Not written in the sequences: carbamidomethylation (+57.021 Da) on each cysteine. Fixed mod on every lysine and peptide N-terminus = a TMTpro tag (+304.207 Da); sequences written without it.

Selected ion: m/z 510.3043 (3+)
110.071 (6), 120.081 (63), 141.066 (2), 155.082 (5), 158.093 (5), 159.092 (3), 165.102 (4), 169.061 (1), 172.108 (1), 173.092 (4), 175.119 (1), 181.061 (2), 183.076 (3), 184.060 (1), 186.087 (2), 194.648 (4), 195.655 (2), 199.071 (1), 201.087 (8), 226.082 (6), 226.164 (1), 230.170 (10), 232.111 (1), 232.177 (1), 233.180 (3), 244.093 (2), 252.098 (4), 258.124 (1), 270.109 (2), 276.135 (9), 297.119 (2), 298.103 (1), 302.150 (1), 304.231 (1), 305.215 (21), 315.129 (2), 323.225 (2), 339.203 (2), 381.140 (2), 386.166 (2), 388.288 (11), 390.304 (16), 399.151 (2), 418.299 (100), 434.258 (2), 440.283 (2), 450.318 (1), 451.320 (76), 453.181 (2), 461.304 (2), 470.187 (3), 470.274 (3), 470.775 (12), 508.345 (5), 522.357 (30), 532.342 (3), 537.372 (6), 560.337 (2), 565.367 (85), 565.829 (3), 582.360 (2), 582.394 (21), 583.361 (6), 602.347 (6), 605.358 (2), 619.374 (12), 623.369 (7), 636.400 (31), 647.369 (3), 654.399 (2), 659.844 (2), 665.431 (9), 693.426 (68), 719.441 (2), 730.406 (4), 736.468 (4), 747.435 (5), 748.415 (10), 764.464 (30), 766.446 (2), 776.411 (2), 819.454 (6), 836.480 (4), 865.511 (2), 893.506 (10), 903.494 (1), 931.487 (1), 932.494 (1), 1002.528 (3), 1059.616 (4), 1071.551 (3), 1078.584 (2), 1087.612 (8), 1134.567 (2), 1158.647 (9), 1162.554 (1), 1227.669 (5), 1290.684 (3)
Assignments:
  451.32 y1 +K
  226.16 y1^2+
  522.36 y2 +A
  636.40 y3 +N
  836.48 y5 +AE
  418.30 b1 +I
  565.37 b2 +F
  693.43 b3 +Q
  764.46 b4 +A
  893.51 b5 +E
  1078.58 b7 +NA
  619.37 y3-17
  748.42 y4-17
  819.45 y5-17
  747.44 b4-17
  390.30 a1
  537.37 a2
  665.43 a3
  736.47 a4
  865.51 a5
  158.09 NA-28 internal
  173.09 AE-28 internal
  183.08 AE-18 internal
  186.09 NA internal
  201.09 AE internal
  226.08 EN-18 internal
  244.09 EN internal
  276.14 FQ internal
  297.12 AEN-18 internal
  315.13 AEN internal
  386.17 AENA internal
  120.08 Imm-F
  305.22 tag ion
Putative peptide: IFQAENAK (prob. 99%)
Elemental formula: C57[13C]14H115N13[15N]4O19; Calculated monoisotopic mass: 1527.8906 Da; Error: +0.3 ppm; Bonds covered: 7 of 7; Protein match: Exocyst complex component 8 (Exoc8, O54924); Location: 252-259; Taxon: Rattus norvegicus; Observed mass: 1527.891 Da

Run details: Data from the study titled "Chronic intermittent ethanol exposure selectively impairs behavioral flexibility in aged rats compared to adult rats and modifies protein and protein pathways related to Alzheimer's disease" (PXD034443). Taxon: Rattus norvegicus. Experimental condition: material: hippocampus; time: young adult (8 weeks old at start); tmt mix: ethanol gavage and water gavage rats; fraction: 10. Digestion enzyme: trypsin. Instrument for these spectra: Q Exactive HF.